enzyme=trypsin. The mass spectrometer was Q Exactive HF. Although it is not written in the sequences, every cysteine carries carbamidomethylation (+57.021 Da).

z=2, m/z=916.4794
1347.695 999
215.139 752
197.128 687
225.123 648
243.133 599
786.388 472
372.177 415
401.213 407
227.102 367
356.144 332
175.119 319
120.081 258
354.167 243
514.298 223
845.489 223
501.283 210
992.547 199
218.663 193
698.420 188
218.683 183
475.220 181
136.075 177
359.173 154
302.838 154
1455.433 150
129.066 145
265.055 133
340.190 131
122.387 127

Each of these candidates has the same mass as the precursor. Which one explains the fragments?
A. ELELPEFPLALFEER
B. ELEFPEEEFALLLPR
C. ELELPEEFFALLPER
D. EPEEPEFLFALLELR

Answer: C (ELELPEEFFALLPER). Count of matched b and y ions: 4 for A, 3 for B, 8 for C and 3 for D.

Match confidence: 99%
Labelled peaks: 120.081 is imm F, 175.119 is y1, 215.139 is a2, 225.123 is b2-H2O, 227.102 is internal PE, 243.133 is b2, 340.190 is internal ELP, 354.167 is b3-H2O, 356.144 is internal PEE, 372.177 is b3, 401.213 is y3, 514.298 is y4, 698.420 is y6, 845.489 is y7, 1347.695 is y11